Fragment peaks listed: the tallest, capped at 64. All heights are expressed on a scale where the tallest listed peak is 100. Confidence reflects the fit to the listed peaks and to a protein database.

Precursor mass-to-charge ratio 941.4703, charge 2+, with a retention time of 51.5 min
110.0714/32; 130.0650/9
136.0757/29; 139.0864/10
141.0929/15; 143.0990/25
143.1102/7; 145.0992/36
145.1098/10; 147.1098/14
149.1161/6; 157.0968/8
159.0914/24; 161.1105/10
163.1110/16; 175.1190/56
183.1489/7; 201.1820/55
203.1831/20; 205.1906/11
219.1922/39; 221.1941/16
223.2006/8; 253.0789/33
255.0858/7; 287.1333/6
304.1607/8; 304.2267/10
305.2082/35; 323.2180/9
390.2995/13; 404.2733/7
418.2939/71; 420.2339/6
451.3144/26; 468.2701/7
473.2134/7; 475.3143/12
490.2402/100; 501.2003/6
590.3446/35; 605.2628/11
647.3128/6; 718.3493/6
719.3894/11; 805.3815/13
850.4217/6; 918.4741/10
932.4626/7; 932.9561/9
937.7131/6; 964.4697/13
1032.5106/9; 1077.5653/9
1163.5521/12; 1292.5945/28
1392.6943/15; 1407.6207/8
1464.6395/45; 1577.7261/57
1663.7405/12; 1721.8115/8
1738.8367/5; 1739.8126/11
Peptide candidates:
1. (itraq8)-LGDEMNLSIDWER (99%)
Mods: an iTRAQ 8-plex tag on the N-terminus
Theoretical neutral mass: 1880.9245 Da
Precursor mass error: +0.8 ppm
Backbone bonds with an ion: 12 of 12
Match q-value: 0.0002
Protein: Alanine--tRNA ligase (C7M84_024675, A0A3R7PZK5)
Protein's organism: Penaeus vannamei
Neutral mass: 1880.926 Da
Stretches of unproven order: none
Explained peaks:
110.0714/32 <?>; 130.0650/9 <?>
136.0757/29 <?>; 139.0864/10 <?>
141.0929/15 <?>; 143.0990/25 <?>
143.1102/7 <?>; 145.0992/36 <?>
145.1098/10 <?>; 147.1098/14 <?>
149.1161/6 <?>; 157.0968/8 <?>
159.0914/24 <W immonium>; 161.1105/10 <?>
163.1110/16 <?>; 175.1190/56 <y1>
183.1489/7 <?>; 201.1820/55 <?>
203.1831/20 <?>; 205.1906/11 <?>
219.1922/39 <?>; 221.1941/16 <?>
223.2006/8 <?>; 253.0789/33 <?>
255.0858/7 <?>; 287.1333/6 <y2-NH3>
304.1607/8 <y2>; 304.2267/10 <?>
305.2082/35 <?>; 323.2180/9 <?>
390.2995/13 <a1>; 404.2733/7 <?>
418.2939/71 <b1>; 420.2339/6 <?>
451.3144/26 <?>; 468.2701/7 <?>
473.2134/7 <y3-NH3>; 475.3143/12 <b2>
490.2402/100 <y3>; 501.2003/6 <?>
590.3446/35 <b3>; 605.2628/11 <y4>
647.3128/6 <?>; 718.3493/6 <y5>
719.3894/11 <b4>; 805.3815/13 <y6>
850.4217/6 <b5>; 918.4741/10 <y7>
932.4626/7 <prec-H2O++>; 932.9561/9 <prec-NH3++>
937.7131/6 <?>; 964.4697/13 <b6>
1032.5106/9 <y8>; 1077.5653/9 <b7>
1163.5521/12 <y9>; 1292.5945/28 <y10>
1392.6943/15 <b10>; 1407.6207/8 <y11>
1464.6395/45 <y12>; 1577.7261/57 <?>
1663.7405/12 <?>; 1721.8115/8 <?>
1738.8367/5 <?>; 1739.8126/11 <?>

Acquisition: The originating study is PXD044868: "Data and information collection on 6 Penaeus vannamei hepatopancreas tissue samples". Sample organism: Penaeus vannamei. Sample details: material: hepatopancreas; treatment: white spot syndrome virus infection; time: 12 h post infection. Digestion protease: trypsin. Spectra from Q Exactive HF.